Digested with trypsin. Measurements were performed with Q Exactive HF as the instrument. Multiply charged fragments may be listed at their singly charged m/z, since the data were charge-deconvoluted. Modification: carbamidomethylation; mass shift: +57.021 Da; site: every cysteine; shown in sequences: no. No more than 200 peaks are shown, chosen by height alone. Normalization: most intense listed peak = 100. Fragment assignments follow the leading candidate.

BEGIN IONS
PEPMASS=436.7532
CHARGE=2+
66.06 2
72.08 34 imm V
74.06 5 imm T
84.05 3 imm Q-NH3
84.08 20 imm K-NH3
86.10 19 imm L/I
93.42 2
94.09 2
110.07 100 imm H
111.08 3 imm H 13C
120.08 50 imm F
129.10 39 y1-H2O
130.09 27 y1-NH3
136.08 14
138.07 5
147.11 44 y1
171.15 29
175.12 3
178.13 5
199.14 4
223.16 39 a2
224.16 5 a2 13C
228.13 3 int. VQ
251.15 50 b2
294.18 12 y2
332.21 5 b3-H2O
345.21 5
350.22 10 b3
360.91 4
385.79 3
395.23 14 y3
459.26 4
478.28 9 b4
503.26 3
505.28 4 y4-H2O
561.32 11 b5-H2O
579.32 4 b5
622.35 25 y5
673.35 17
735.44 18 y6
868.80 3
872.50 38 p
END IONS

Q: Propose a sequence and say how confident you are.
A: HLVQTFK
Certainty: very strong, 99%

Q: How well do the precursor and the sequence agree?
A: Computed m/z 436.7531, giving +0.3 ppm error.

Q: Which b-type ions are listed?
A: b2, b3, b4 and b5.